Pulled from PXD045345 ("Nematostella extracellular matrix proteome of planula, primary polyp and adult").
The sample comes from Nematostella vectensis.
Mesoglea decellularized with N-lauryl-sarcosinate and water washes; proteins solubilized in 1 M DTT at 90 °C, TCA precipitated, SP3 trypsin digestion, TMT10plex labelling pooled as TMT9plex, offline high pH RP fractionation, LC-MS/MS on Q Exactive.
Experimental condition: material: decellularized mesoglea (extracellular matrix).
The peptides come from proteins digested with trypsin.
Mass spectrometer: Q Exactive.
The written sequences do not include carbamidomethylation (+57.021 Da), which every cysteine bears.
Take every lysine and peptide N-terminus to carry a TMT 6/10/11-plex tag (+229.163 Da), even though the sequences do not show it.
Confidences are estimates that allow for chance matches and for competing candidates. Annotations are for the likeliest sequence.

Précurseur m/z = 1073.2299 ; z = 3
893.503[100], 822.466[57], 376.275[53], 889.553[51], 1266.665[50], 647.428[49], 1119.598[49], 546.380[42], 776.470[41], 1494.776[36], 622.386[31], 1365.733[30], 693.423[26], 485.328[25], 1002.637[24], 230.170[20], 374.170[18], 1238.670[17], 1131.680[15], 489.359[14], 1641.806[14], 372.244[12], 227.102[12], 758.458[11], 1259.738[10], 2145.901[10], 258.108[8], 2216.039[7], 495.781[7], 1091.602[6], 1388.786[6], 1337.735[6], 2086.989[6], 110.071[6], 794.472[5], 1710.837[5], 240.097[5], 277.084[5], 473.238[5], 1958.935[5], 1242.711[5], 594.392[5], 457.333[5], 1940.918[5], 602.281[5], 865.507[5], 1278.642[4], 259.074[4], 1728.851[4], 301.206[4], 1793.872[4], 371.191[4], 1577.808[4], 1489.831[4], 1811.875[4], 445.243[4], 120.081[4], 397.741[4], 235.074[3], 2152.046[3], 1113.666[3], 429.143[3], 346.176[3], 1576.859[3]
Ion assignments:
* 376.275 = y1
* 489.359 = y2
* 546.380 = y3
* 647.428 = y4
* 776.470 = y5
* 889.553 = y6
* 1002.637 = y7
* 1131.680 = y8
* 1259.738 = y9
* 1388.786 = y10
* 1489.831 = y11
* 1576.859 = y12
* 301.206 = b1
* 372.244 = b2
* 485.328 = b3
* 622.386 = b4
* 693.423 = b5
* 822.466 = b6
* 893.503 = b7
* 495.781 = b8++
* 1119.598 = b9
* 1266.665 = b10
* 1365.733 = b11
* 1494.776 = b12
* 1641.806 = b13
* 1728.851 = b14
* 1958.935 = b16
* 2086.989 = b17
* 2216.039 = b18
* 758.458 = y5-H2O
* 1113.666 = y8-H2O
* 1242.711 = y9-NH3
* 1577.808 = b13-CH4SO
* 1710.837 = b14-H2O
* 1811.875 = b15-H2O
* 1940.918 = b16-H2O
* 2152.046 = b18-CH4SO
* 457.333 = a3
* 594.392 = a4
* 794.472 = a6
* 865.507 = a7
* 1091.602 = a9
* 1238.670 = a10
* 1337.735 = a11
* 227.102 = int. PE
* 235.074 = int. M(ox)S
* 240.097 = int. EQ-H2O
* 258.108 = int. EQ
* 259.074 = int. EM(ox)-H2O
* 277.084 = int. EM(ox)
* 371.191 = int. QEI
* 374.170 = int. PEF
* 473.238 = int. PEFV
* 602.281 = int. PEFVE
* 110.071 = imm H
* 120.081 = imm F
* 230.170 = tag ion
Candidate sequences:
* AAIHAEAPEFVEM(ox)STEQEILETGIK [99%]
Mass error: +1.5 ppm | Backbone bonds with an ion: 24 of 24